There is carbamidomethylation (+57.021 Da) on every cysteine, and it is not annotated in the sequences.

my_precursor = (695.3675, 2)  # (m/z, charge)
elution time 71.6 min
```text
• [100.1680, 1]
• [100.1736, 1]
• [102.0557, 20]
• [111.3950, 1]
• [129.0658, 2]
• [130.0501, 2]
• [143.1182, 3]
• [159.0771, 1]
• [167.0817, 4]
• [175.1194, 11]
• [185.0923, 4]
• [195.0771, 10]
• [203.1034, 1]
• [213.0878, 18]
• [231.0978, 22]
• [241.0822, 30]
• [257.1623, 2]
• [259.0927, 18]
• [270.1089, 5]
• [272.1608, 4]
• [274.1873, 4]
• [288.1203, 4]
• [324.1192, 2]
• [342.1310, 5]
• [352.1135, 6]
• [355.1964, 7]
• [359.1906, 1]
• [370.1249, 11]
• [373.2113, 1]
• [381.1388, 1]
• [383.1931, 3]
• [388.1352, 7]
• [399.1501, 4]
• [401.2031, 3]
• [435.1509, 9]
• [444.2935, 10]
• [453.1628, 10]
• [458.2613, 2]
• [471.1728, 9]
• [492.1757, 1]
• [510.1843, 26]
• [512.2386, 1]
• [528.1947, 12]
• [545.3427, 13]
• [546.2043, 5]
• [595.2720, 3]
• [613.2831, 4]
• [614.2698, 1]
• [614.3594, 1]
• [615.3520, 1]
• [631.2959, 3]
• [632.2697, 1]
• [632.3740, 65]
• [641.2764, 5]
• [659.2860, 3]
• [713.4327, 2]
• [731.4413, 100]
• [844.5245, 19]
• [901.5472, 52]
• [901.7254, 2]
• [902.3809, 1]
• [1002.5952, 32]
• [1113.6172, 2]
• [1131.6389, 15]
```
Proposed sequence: EEETGIVSTGLVR
Match probability: 99%
Also possible: none close
Chemical formula: C58H100N16O23 | Monoisotopic mass: 1388.7147 Da | Intensity explained: 78% | Backbone bonds with an ion: 10 of 12 | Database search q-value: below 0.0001 | Protein: H-2 class II histocompatibility antigen, E-D beta chain (P01915) | Protein positions: 164-176 | Measured neutral mass: 1388.720 Da | Order taken from the database: G10-L11
Matched peaks: y7 (731.4413), y6 (632.3740), y9 (901.5472), y10 (1002.5952), b2-H2O (241.0822), a2 (231.0978), a1 (102.0557), y8 (844.5245), b2 (259.0927), y11 (1131.6389), y5 (545.3427), b5-H2O (528.1947), y1 (175.1194), b3-H2O (370.1249), y4 (444.2935), b4-H2O (471.1728), b3 (388.1352), b6-H2O (641.2764), b5 (546.2043), int(ETG-H2O) (270.1089), int(TGI) (272.1608), y2 (274.1873), int(ETG) (288.1203), b6 (659.2860), a6 (631.2959), int(ETGI) (401.2031), y11-H2O (1113.6172), y2-NH3 (257.1623), y7-H2O (713.4327), y6-H2O (614.3594), int(TG) (159.0771), y6-NH3 (615.3520), int(STGL) (359.1906)

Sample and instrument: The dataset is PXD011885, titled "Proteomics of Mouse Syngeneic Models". Derived from Mus musculus. Sample conditions: strain: A20; tumor type: B cell lymphoma; extract: membrane-enriched fraction. Proteins were digested with trypsin. The fragmentation method was HCD, and the measurements were made on Q Exactive.